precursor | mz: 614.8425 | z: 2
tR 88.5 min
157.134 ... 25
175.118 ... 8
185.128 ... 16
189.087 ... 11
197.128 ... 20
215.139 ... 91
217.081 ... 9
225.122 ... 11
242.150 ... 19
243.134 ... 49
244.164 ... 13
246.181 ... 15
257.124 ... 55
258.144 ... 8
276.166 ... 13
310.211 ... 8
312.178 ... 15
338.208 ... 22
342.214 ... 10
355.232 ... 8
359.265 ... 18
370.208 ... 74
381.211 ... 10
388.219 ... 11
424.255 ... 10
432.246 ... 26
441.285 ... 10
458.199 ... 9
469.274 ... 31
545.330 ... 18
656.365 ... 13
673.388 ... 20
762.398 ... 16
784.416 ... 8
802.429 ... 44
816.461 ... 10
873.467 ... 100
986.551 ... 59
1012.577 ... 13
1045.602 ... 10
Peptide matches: {"EIIAEQLGVEK": 0.99}
Modifications: none | Molecular formula: C54H93N13O19 | Precursor mass error: -0.5 ppm | Share of listed intensity explained: 56% | Backbone bonds with an ion: 6 of 10 | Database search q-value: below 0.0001 | Protein match: Acyl carrier protein (acpP, O67611) | Measured neutral mass: 1227.670 Da | Order not shown by the fragments: E1-I2, G8-K11
Peak labels: 157.134 (int IA-CO), 185.128 (int IA), 215.139 (a2), 225.122 (b2-H2O), 242.150 (int QL), 243.134 (b2), 258.144 (y2-H2O), 338.208 (b3-H2O), 432.246 (y4), 545.330 (y5), 656.365 (y6-NH3), 673.388 (y6), 784.416 (y7-H2O), 802.429 (y7), 873.467 (y8), 986.551 (y9)

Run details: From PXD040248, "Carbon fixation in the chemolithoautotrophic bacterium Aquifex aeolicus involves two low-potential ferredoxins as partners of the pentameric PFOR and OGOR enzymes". Sample source (organism): Aquifex aeolicus. Conditions of this sample: strain: VF5; material: cells; medium: SME mineral medium with thiosulfate under H2/CO2; time: late exponential phase; extract: total protein extract (5% SDS), S-Trap digestion. Proteolysis was carried out with trypsin. Mass spectrometer: Q Exactive. Fragmentation method: HCD.